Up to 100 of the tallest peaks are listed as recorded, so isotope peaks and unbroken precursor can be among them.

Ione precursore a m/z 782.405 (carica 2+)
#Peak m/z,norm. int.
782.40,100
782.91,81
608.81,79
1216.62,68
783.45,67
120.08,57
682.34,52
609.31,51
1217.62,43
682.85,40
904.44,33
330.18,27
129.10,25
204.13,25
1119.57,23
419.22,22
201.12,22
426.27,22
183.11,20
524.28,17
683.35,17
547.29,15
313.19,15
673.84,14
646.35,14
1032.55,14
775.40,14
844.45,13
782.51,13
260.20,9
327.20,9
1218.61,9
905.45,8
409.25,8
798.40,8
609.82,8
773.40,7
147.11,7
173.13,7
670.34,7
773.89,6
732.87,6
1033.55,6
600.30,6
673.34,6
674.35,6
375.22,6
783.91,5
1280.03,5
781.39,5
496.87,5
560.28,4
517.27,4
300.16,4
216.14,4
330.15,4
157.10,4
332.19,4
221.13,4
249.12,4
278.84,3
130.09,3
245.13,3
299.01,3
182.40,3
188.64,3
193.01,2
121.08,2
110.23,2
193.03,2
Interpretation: VTFPSKEEVQSQGK
Probability correct: 0.99
Formula: C68H110N18O24
Explained intensity: 66%
Backbone bonds with an ion: 13 of 13
Observed mass: 1562.795 Da
Order not fixed by the main ion series: none
Annotation:
  608.81 y11++
  1216.62 y11
  120.08 imm. F
  682.34 y12++
  609.31 y11++ isotope
  1217.62 y11 isotope
  682.85 y12++ isotope
  904.44 y8
  330.18 b3-H2O
  129.10 y1-H2O
  204.13 y2
  1119.57 y10
  419.22 y4
  201.12 b2
  183.11 b2-H2O
  683.35 y12++ 2nd isotope
  547.29 y5
  313.19 internal-PSK
  673.84 y12-NH3++
  646.35 y6
  1032.55 y9
  775.40 y7
  905.45 y8 isotope
  609.82 y11++ 2nd isotope
  773.40 prec-H2O++
  147.11 y1
  173.13 a2
  670.34 internal-PSKEEV
  773.89 prec-H2O++ isotope
  732.87 y13++
  1033.55 y9 isotope
  600.30 y11-NH3++
  673.34 y12-H2O++
  674.35 y12-NH3++ isotope
  560.28 y10++
  216.14 internal-SK
  332.19 y3
  221.13 internal-TF-CO
  249.12 internal-TF
  130.09 y1-NH3
  245.13 internal-FP
  121.08 imm. F isotope

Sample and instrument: The specimen is from Homo sapiens. Fragmentation type: HCD.